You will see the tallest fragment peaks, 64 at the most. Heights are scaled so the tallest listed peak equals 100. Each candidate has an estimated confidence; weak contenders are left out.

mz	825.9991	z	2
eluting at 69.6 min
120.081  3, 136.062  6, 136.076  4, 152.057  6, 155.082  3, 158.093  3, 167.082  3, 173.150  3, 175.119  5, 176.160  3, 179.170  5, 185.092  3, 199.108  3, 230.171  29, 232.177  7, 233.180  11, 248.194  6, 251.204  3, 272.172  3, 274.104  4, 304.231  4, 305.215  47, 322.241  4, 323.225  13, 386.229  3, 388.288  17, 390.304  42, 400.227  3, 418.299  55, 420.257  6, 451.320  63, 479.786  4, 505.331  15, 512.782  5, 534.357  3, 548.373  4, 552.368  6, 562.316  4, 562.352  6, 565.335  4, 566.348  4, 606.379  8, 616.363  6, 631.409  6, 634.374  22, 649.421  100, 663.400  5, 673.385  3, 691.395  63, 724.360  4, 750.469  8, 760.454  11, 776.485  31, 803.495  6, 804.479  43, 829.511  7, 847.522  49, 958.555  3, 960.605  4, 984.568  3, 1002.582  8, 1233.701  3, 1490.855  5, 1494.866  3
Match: (tmtpro)-ISEGLPTPTK(tmtpro) (99%)
Chemical formula: C62[13C]14H129N13[15N]4O22; Calculated mass: 1649.9849 Da; Precursor error: -0.8 ppm; Taxon: Mus musculus; Neutral mass: 1649.984 Da
Peak labels: 199.108 -> int. PT, 274.104 -> int. SEG, 305.215 -> whole tag, 390.304 -> a1, 418.299 -> b1, 451.320 -> y1, 505.331 -> b2, 534.357 -> y2-H2O, 552.368 -> y2, 606.379 -> a3, 616.363 -> b3-H2O, 631.409 -> y3-H2O, 634.374 -> b3, 649.421 -> y3, 663.400 -> a4, 673.385 -> b4-H2O, 691.395 -> b4, 750.469 -> y4, 776.485 -> a5, 804.479 -> b5, 829.511 -> y5-H2O, 847.522 -> y5, 960.605 -> y6, 984.568 -> b7-H2O, 1002.582 -> b7, 1233.701 -> y9

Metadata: The sample was obtained from Mus musculus. Conditions of this sample: run type: fraction series; material: leukemia cells from xenograft; health: CRLF2-rearranged Ph-like B-cell acute lymphoblastic leukemia; treatment: ruxolitinib in vivo; extract: TiO2 phosphopeptide enrichment; mixed channels: ruxolitinib 0, 3, 7, 28, 56 days in two xenograft models; fraction: 12. The protease used was trypsin. Fragmentation: HCD; instrument: Q Exactive HF.